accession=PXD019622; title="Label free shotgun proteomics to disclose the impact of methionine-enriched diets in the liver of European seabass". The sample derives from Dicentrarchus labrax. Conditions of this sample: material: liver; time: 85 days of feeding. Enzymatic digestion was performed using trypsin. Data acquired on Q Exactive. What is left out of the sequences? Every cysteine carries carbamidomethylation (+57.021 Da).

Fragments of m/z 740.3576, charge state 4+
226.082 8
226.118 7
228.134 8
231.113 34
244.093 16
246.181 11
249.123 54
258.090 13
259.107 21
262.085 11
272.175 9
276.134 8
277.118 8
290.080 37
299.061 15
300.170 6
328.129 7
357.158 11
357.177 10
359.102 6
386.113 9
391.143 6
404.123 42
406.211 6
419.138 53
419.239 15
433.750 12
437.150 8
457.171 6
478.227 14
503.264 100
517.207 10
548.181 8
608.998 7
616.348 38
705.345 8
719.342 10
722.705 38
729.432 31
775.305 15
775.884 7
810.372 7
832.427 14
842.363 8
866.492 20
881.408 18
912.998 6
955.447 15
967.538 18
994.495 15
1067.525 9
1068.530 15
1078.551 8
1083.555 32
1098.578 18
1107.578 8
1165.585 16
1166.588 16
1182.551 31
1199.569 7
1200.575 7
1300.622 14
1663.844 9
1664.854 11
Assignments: y2 at 246.181; y3 at 406.211; y4 at 503.264; y5 at 616.348; y6 at 729.432; y7 at 866.492; y7^2+ at 433.750; y8 at 967.538; y9 at 1098.578; y15^2+ at 912.998; y15^3+ at 608.998; y18^2+ at 1083.555; y18^3+ at 722.705; b2 at 277.118; b3 at 437.150; b2-H2O at 259.107; b3-H2O at 419.138; b4-H2O at 548.181; b6-H2O at 775.305; a2 at 249.123; int. EN-H2O at 226.082; int. NL at 228.134; int. EN at 244.093; int. PC at 258.090; int. CE-CO at 262.085; int. CE at 290.080; int. PCV at 357.158; int. ENL at 357.177; int. CEN-H2O at 386.113; int. CEN at 404.123; int. CENL at 517.207
Candidates:
1. EFCENLPEDSREQIIMTHILPCVK (0.99)
Mods: only the fixed ones; Chemical formula: C127H204N34O41S3; Backbone bonds with an ion: 12 of 23; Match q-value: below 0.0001; Residues the ladder does not order: E1-F2, E4-L6, P7-D9, S10-I15, V23-K24